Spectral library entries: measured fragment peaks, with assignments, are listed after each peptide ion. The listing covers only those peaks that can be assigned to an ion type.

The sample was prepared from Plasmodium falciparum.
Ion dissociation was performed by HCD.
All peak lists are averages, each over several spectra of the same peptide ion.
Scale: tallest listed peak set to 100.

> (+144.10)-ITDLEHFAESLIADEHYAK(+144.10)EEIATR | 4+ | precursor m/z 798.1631
[716.395 100] <b5>
[427.230 97] <b6²⁺>
[110.071 47] <imm(H)>
[635.315 41] <b10-H2O²⁺>
[600.805 36] <b9²⁺>
[500.765 32] <b7²⁺>
[536.283 32] <b8²⁺>
[587.353 29] <b4>
[644.320 26] <b10²⁺>
[838.922 26] <y13²⁺>
[895.465 24] <y14²⁺>
[681.368 22] <y10²⁺>
[745.890 21] <y11²⁺>
[995.523 17] <y16²⁺>
[853.454 16] <b6>
[612.839 16] <y9²⁺>
[1095.561 15] <y18²⁺>
[460.288 13] <y4>
[136.076 13] <imm(Y)>
[413.233 12] <int. LIAD>
[1061.613 11] <y8>
[589.329 10] <y5>
[175.119 10] <y1>
[1060.044 10] <y17²⁺>
[145.108 10] <whole tag>
[803.404 10] <y12²⁺>
[267.109 9] <int. EH>
[736.885 9] <y11-H2O²⁺>
[952.006 9] <y15²⁺>
[793.911 9] <precursor-NH3⁴⁺>
[691.858 9] <b11-H2O²⁺>
[249.098 8] <int. EH-H2O>
[1224.673 8] <y9>
[688.400 8] <a5>
[794.161 8] <precursor-NH3⁴⁺ isotope>
[380.193 7] <int. LEH>
[362.182 7] <int. LEH-H2O>
[347.204 7] <y3>
[531.308 7] <y8²⁺>
[258.193 6] <b1>
[990.572 5] <y7>
[825.417 5] <y20³⁺>
[285.134 5] <int. HF>
[793.661 5] <precursor-H2O⁴⁺>
[418.225 5] <b6-H2O²⁺>
[270.108 5] <int. AES-H2O>
[219.113 5] <int. FA>
[288.119 5] <int. AES>
Match probability: 99%

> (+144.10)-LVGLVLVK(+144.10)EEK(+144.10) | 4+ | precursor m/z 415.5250
[460.787 100] <y5²⁺>
[517.329 100] <y6²⁺>
[527.369 89] <b4>
[411.253 87] <y4²⁺>
[499.373 36] <a4>
[291.216 34] <y1>
[549.301 24] <y3>
[258.194 23] <b1>
[185.165 23] <int. LV-CO>
[402.248 21] <y2-H2O>
[145.108 19] <whole tag>
[420.258 19] <y2>
[531.292 14] <y3-H2O>
[357.263 12] <b2>
[821.501 10] <y4>
[566.865 9] <y7²⁺>
[230.198 9] <a1>
[213.160 6] <int. LV>
[485.358 5] <int. LVK(+144.10)>
[372.274 5] <int. VK(+144.10)>
[614.400 4] <y8-H2O²⁺>
[630.358 4] <int. VK(+144.10)EE>
[739.521 3] <b6>
[501.316 3] <int. VK(+144.10)E>
[508.324 3] <y6-H2O²⁺>
[329.267 2] <a2>
Match probability: 99%

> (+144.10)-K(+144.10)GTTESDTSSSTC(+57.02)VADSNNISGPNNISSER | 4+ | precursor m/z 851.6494
[1060.503 100] <y10>
[973.473 42] <y9>
[478.227 32] <y4>
[504.267 32] <b7²⁺>
[916.453 25] <y8>
[726.858 21] <b12-H2O²⁺>
[175.119 21] <y1>
[676.334 18] <b11-H2O²⁺>
[1007.529 15] <b7>
[229.094 15] <int. NN>
[632.818 14] <b10-H2O²⁺>
[705.354 13] <y6>
[589.305 12] <b9-H2O²⁺>
[819.394 11] <y7>
[815.878 11] <b13²⁺>
[598.308 10] <b9²⁺>
[391.195 10] <y3>
[958.448 9] <b16²⁺>
[554.791 9] <b8²⁺>
[184.072 8] <int. SN-H2O>
[545.788 8] <b8-H2O²⁺>
[900.933 7] <b15²⁺>
[133.043 7] <imm(C(cam))>
[458.728 7] <y8²⁺>
[1043.486 7] <y10-NH3>
[591.311 7] <y5>
[212.103 7] <int. PN>
[145.109 6] <whole tag>
[202.083 6] <int. SN>
[805.469 5] <b5>
[342.178 5] <int. NNI>
[316.126 4] <int. SNN>
[446.753 4] <b6²⁺>
[326.147 4] <int. PNN>
[1107.491 3] <b19-NH3²⁺>
[1177.594 3] <b9-H2O>
[158.093 2] <y1-NH3>
Match probability: 99%